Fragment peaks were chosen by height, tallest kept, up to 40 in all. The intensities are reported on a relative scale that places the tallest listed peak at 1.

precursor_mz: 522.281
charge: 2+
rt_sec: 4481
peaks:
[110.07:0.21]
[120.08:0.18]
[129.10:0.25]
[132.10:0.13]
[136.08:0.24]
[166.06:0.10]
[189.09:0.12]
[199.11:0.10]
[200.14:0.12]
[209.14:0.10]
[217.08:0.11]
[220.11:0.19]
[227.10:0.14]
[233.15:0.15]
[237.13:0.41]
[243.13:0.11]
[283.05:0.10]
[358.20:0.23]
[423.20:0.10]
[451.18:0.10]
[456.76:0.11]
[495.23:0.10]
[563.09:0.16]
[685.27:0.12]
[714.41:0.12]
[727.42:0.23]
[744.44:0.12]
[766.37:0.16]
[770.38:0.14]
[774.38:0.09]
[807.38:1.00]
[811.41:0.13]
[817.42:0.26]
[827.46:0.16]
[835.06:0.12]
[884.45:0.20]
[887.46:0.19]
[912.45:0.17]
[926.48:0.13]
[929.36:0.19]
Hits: {"VEHGFIQTL": 0.90}
Modified residues: none; Explained intensity: 15%; Backbone bonds with an ion: 3 of 8; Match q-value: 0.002; Source protein: Semaphorin-3A (SEMA3A, Q14563); Location: 652-660; Protein's organism: Homo sapiens
Matched peaks:
y1: 132.10
y2: 233.15
b4: 423.20
b7: 811.41
y8-H2O: 926.48
immonium H: 110.07
immonium F: 120.08

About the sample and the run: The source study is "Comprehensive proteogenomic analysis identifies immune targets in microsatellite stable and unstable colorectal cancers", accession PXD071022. The analysed material came from Homo sapiens. HLA class I immunopeptidomics of primary colorectal tumours was combined with matched RNA-seq. The aim was to find tumour-associated and aberrantly expressed tumour-specific antigens, and to test whether microsatellite-stable tumours are antigen poor compared with microsatellite-unstable ones. Each tumour gave one immunoprecipitation, injected twice. Sample conditions: material: primary tumor tissue (large intestine); clinical group: mucinous adenocarcinoma; extract: HLA class I peptides (W6/32 immunoprecipitation). Enzyme field: none; sample not digested. What were the spectra measured on? Orbitrap Ascend.